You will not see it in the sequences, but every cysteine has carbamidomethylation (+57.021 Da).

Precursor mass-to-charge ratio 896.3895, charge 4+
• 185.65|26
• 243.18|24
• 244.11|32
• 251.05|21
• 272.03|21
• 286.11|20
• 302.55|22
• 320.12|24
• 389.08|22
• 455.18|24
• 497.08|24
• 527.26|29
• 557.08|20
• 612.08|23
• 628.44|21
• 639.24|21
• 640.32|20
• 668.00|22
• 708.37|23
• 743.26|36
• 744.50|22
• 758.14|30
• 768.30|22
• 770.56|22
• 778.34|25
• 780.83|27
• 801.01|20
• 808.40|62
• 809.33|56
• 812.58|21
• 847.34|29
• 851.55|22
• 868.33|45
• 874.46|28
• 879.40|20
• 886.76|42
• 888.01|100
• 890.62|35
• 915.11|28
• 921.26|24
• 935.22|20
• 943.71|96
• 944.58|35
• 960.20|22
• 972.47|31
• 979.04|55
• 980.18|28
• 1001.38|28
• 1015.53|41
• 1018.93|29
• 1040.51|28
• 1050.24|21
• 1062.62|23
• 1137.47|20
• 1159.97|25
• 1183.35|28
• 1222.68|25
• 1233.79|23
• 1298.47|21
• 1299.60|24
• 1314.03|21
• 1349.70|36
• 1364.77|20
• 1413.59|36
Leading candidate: DFGYGVEEEEEEAAAAGGGVGAGAGGGCGPGGADSSKPR, 90%
Mods: only the fixed ones
Formula: C146H220N44O60S
Monoisotopic mass: 3581.5237 Da
Mass error: +1.4 ppm
Share of listed intensity explained: 31%
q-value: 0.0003
From protein: Ras-related GTP-binding protein C (RRAGC, Q9HB90)
Residues: 25-63
Taxon: Homo sapiens
Neutral mass: 3581.529 Da
Order not shown by the fragments: D1-G3, Y4-G5, G19-V20, G21-P30, G31-S35, S36-K37, P38-R39
Annotation: y23(2+) (943.71), y19(2+) (808.40), y24(2+) (979.04), y21(2+) (886.76), y34(3+) (1015.53), b12 (1413.59), y4(2+) (244.11), y9 (874.46), y22(2+) (915.11), b3 (320.12), a4 (455.18), b7 (768.30), b6 (639.24), y2 (272.03), y26(2+) (1050.24), b8-H2O (879.40), b10-H2O (1137.47)

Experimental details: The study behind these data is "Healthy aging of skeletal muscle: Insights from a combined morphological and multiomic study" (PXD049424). The specimen is from Homo sapiens. Experimental condition: material: skeletal muscle biopsy; clinical group: healthy (no neuromuscular disorder); extract: whole tissue protein lysate, tryptic digest. Peptides were produced with trypsin as the protease. Run on Orbitrap Fusion Lumos, fragmented with HCD. The fragment scans are low resolution (about ±0.5 m/z).